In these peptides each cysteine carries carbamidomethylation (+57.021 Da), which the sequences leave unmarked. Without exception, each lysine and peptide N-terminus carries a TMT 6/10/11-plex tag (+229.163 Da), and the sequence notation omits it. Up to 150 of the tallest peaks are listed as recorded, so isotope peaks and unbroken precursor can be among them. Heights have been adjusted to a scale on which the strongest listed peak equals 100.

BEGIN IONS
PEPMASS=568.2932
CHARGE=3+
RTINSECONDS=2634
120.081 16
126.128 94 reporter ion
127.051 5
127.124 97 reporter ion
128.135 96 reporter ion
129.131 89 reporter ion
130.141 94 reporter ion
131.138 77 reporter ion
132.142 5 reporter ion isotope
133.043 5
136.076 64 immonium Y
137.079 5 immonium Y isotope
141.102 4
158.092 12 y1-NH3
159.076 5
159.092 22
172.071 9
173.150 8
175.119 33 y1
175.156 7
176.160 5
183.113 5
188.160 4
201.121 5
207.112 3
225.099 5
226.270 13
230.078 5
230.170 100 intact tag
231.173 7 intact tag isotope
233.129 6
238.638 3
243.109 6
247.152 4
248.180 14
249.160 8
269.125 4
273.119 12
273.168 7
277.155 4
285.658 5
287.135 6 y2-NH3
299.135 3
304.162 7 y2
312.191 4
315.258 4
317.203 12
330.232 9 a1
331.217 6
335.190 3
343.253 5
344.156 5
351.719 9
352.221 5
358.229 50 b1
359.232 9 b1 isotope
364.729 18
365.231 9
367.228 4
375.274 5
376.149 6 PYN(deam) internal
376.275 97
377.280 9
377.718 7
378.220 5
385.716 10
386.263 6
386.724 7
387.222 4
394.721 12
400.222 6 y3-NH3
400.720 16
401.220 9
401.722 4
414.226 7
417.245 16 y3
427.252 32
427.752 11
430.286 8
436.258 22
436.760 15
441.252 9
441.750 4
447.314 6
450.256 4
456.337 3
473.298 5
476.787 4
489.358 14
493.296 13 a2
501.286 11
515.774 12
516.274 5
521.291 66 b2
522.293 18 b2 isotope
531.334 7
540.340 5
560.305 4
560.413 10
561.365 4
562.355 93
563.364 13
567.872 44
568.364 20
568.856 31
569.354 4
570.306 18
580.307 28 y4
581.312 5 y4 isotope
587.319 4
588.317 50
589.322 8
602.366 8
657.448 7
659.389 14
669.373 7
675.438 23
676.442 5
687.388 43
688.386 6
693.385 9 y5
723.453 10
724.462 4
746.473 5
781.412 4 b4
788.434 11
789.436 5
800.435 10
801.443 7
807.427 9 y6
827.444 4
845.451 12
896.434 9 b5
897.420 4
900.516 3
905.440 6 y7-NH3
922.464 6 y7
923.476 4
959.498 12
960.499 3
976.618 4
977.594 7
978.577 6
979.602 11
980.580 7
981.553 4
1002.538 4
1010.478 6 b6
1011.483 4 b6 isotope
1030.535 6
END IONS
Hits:
#1 QYPYN(deam)NLYLER (fairly confident)
PTMs: deamidation on N5; Monoisotopic mass: 1701.8565 Da; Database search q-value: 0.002; Observed mass: 1701.858 Da; Order not shown by the fragments: P3-Y4

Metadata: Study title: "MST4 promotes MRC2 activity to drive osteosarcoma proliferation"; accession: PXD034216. Origin (species): Homo sapiens. Proteolysis was carried out with trypsin. The instrument was Orbitrap Fusion, and the fragmentation method was HCD.